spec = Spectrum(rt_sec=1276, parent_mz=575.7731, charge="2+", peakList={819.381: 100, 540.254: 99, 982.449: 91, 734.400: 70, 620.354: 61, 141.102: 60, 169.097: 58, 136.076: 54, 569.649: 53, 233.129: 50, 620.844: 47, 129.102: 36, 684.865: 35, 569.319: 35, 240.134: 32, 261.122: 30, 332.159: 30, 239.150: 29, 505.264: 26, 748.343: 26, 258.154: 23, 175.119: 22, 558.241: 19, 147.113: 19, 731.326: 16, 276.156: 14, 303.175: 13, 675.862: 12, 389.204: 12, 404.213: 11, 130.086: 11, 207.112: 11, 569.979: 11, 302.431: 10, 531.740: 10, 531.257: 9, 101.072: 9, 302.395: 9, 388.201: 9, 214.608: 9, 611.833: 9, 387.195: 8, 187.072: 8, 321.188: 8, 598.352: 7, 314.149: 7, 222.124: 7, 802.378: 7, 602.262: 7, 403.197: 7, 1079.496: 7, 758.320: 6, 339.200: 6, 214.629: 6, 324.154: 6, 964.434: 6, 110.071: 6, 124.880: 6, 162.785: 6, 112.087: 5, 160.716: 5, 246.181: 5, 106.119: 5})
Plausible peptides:
- APYAQDTQEK [99%]
PTMs: none
Theoretical neutral mass: 1149.5302 Da
Precursor error: +1.2 ppm
Intensity explained: 56%
Cleavages seen: 9 of 9
Protein match: Apolipoprotein A-IV (APOA4, P06727)
Protein's organism: Homo sapiens
Observed mass: 1149.532 Da
Explained peaks: 101.07 is Q immonium, 129.10 is y1-H2O, 130.09 is y1-NH3, 136.08 is Y immonium, 141.10 is a2, 147.11 is y1, 169.10 is b2, 233.13 is int(PY-CO), 261.12 is int(PY), 276.16 is y2, 314.15 is b3-H2O, 332.16 is b3, 387.20 is y3-NH3, 403.20 is b4, 404.21 is y3, 505.26 is y4, 531.26 is b5, 531.74 is y9-NH3²⁺, 540.25 is y9²⁺, 731.33 is y6-NH3, 748.34 is y6, 819.38 is y7, 964.43 is y8-H2O, 982.45 is y8, 1079.50 is y9

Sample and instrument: The sample originates from Homo sapiens. Recorded for this sample: material: synovial fluid; clinical group: knee osteoarthritis. The sample was digested using trypsin. Spectra were acquired by HCD fragmentation; the instrument was Q Exactive HF-X.